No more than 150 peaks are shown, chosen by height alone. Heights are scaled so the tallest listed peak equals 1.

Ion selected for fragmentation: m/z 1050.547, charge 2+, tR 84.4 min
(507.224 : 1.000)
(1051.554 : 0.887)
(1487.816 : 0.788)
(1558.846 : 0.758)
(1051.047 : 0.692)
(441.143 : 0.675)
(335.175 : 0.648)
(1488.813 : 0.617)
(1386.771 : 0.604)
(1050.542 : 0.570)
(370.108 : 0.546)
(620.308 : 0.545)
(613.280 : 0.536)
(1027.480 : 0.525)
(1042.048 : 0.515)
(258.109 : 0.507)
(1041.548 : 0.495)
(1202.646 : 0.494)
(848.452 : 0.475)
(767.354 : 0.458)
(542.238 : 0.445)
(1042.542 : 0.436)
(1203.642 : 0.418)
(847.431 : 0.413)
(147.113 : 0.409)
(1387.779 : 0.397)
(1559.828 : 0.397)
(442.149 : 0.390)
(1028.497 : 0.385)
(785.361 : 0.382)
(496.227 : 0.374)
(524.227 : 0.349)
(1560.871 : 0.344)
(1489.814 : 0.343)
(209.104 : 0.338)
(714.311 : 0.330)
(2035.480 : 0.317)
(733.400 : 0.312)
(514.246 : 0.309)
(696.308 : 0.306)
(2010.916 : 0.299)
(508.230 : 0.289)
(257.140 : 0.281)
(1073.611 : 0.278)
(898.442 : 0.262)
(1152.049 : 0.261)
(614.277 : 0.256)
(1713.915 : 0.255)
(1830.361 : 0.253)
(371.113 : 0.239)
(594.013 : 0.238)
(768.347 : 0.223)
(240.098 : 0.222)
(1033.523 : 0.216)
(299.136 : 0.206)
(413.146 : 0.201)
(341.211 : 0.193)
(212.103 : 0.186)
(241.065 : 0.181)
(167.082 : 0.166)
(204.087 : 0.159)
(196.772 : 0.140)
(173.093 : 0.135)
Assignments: 147.11 y1, 335.18 y3, 507.22 y5, 620.31 y6, 733.40 y7, 847.43 y8, 1073.61 y10, 1202.65 y11, 1386.77 y13, 1487.82 y14, 1558.85 y15, 848.45 y16++, 258.11 b2, 542.24 b4, 613.28 b5, 785.36 b7, 898.44 b8, 1027.48 b9, 514.25 b9++, 240.10 b2-H2O, 524.23 b4-H2O, 696.31 b6-H2O, 767.35 b7-H2O, 1041.55 precursor-H2O++, 1050.54 precursor++, 173.09 internal AT, 209.10 internal HA, 508.23 y5 13C, 1042.05 precursor-H2O++ 13C, 1042.54 precursor-H2O++ 13C2, 1051.05 precursor++ 13C, 1051.55 precursor++ 13C2, 1203.64 y11 13C, 1387.78 y13 13C, 1488.81 y14 13C, 1489.81 y14 13C2
Sequence: EQFHATAIEILNLLGDGMK
Certainty: 0.99
Theoretical neutral mass: 2099.0721 Da; Intensity explained: 69%; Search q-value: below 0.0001; Neutral mass: 2099.079 Da; Residues the ladder does not order: E1-Q2, G15-D16, G17-M18

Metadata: Digestion: trypsin. The spectra were recorded with HCD fragmentation.